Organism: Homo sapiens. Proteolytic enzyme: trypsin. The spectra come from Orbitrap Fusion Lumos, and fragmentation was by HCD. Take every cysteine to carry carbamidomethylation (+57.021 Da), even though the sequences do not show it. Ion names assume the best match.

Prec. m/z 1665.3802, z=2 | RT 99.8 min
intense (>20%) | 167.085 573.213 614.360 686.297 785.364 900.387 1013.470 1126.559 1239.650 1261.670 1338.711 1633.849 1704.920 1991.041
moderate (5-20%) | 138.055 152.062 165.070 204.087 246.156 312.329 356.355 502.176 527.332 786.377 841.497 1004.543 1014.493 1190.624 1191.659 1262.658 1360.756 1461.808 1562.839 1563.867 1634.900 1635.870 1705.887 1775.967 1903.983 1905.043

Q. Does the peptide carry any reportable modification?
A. Modifications to report: none.

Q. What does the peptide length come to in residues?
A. Residues: 32.

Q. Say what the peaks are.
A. 246.16 = y2 +AR, 527.33 = y5 +PLA, 614.36 = y6 +S, 841.50 = y8 +QV, 1004.54 = y9 +Y, 1190.62 = y10 +W, 1261.67 = y11 +A, 1360.76 = y12 +V, 1461.81 = y13 +T, 1562.84 = y14 +T, 1633.85 = y15 +A, 1704.92 = y16 +A, 1775.97 = y17 +A, 1903.98 = y19 +GA, 1991.04 = y20 +S, 1014.49 = b9

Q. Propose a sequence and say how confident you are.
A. QMGWALVDLLLVSGAAAATTVAWYQVSPLAAR
How sure: near certain, 99%
Alternatives: none in contention

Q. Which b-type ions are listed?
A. b9.

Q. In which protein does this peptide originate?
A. Translocator protein (TSPO, P30536), residues 104 to 135.

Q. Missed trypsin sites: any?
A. No, none.

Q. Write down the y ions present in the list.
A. y2, y5, y6, y8, y9, y10, y11, y12, y13, y14, y15, y16, y17, y19 and y20.